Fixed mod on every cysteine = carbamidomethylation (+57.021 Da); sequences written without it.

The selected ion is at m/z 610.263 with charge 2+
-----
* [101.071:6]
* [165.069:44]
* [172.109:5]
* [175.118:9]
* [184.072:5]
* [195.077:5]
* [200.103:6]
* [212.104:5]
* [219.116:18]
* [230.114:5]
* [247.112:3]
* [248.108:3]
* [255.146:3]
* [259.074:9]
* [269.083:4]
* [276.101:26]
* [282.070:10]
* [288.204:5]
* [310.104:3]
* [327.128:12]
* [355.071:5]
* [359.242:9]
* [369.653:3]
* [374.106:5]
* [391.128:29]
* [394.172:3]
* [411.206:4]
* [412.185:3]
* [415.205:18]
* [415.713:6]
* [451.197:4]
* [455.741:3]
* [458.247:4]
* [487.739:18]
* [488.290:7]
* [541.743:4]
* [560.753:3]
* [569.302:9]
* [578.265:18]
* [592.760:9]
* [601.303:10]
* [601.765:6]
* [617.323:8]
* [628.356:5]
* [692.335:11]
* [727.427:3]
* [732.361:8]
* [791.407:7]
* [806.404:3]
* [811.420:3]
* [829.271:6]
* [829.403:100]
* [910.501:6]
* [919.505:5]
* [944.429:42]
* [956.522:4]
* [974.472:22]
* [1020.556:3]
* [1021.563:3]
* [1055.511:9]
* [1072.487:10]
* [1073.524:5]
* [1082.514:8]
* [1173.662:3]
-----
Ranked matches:
1. M(+15.99)QDPDEEALR: 0.99
Mods: oxidation on M1; Molecular formula: C48H78N14O21S; Theoretical neutral mass: 1218.5187 Da; Intensity explained: 48%; Cleavages seen: 7 of 9; Protein match: LIM domain-binding protein 3 (LDB3, O75112); Location: 287-296; Order not fixed by the main ion series: P4-D5
Peak assignments:
mz,ion
101.071,Imm-Q
175.118,y(1)
212.104,b(2)-CH4SO
248.108,a(2)
259.074,b(2)-NH3
276.101,b(2)
288.204,y(2)
327.128,b(3)-CH4SO
359.242,y(3)
391.128,b(3)
415.205,y(7)^2
578.265,prec-CH4SO^2
617.323,y(5)
829.403,y(7)
944.429,y(8)
1072.487,y(9)

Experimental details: Species: Homo sapiens. Method used for fragmentation: HCD.